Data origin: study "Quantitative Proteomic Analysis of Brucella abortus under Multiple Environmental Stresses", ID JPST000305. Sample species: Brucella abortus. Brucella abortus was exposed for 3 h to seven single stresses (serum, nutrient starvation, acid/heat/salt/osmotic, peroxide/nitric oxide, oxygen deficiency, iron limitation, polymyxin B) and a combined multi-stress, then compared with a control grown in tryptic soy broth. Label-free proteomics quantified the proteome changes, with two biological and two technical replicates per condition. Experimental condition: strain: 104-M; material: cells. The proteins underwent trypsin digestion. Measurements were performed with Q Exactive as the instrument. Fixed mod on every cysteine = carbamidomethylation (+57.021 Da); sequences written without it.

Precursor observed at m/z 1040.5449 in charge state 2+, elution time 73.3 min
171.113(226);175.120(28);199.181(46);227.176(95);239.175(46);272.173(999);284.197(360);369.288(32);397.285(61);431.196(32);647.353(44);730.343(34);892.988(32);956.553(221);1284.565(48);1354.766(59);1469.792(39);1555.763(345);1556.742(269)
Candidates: {"AVLLQPGYAIEYDFIDPR": "probable"}
Molecular formula: C98H146N22O28
Calculated monoisotopic mass: 2079.0677 Da
Mass error: +3.6 ppm
Bond coverage: 7 of 17
Source protein: tRNA uridine 5-carboxymethylaminomethyl modification enzyme MnmG (mnmG, Q57AJ7)
Taxon: Brucella abortus
Stretches of unproven order: A1-V2, P6-D13, F14-D16
Peaks accounted for: 175.120 = y(1)+ | 272.173 = y(2)+ | 647.353 = y(5)+ | 1555.763 = y(13)+ | 171.113 = b(2)+ | 284.197 = b(3)+ | 397.285 = b(4)+ | 369.288 = a(4)+ | 199.181 = int LL-CO | 227.176 = int LL